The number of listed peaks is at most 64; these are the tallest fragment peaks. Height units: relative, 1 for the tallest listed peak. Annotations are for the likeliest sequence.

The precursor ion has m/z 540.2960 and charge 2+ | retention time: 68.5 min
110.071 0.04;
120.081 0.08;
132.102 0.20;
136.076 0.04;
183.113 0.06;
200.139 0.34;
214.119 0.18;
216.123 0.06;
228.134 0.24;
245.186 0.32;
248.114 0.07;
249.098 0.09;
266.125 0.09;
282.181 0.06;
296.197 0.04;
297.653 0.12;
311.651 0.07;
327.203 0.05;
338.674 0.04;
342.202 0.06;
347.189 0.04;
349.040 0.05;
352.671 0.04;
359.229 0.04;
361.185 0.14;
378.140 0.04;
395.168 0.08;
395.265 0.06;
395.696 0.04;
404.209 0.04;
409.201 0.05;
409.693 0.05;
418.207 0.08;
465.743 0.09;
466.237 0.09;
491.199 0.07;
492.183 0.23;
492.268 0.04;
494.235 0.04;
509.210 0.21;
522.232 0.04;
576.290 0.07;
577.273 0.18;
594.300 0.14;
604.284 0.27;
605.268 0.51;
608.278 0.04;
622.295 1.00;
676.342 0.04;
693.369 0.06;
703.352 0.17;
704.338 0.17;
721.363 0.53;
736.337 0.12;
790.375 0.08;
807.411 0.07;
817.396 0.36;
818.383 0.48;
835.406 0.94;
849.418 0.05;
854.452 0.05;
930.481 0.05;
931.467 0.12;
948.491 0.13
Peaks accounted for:
- y1 +L, 132.102
- y2 +L, 245.186
- y3 +N, 359.229
- b2 +QH, 266.125
- b3 +E, 395.168
- b4 +N, 509.210
- b5 +I, 622.295
- b5^2, 311.651
- b6 +V, 721.363
- b6^2, 361.185
- b7 +N, 835.406
- b7^2, 418.207
- b8 +L, 948.491
- y3-NH3, 342.202
- b2-H2O, 248.114
- b2-NH3, 249.098
- b3-NH3, 378.140
- b4-H2O, 491.199
- b4-NH3, 492.183
- b5-H2O, 604.284
- b5-NH3, 605.268
- b6-H2O, 703.352
- b6-NH3, 704.338
- b6-NH3^2, 352.671
- b7-H2O, 817.396
- b7-NH3, 818.383
- b7-H2O^2, 409.201
- b7-NH3^2, 409.693
- b8-H2O, 930.481
- b8-NH3, 931.467
- b8-H2O^2, 465.743
- b8-NH3^2, 466.237
- a5, 594.300
- a6, 693.369
- a7, 807.411
- internal NI-CO, 200.139
- internal VN, 214.119
- internal NI, 228.134
- internal NIV, 327.203
- internal HENI, 494.235
- immonium H, 110.071
Suggested sequence: QHENIVNLL - 99%
Theoretical neutral mass: 1078.5771 Da | Precursor error: +0.3 ppm | Share of listed intensity explained: 85% | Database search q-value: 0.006 | From protein: Macrophage colony-stimulating factor 1 receptor (CSF1R, P07333) | Species: Homo sapiens

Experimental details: Source species: Homo sapiens. Conditions of this sample: extract: HLA-I bound peptides (immunoprecipitation). Protease digestion: not performed. MS/MS on Orbitrap Fusion Lumos, fragmentation by HCD.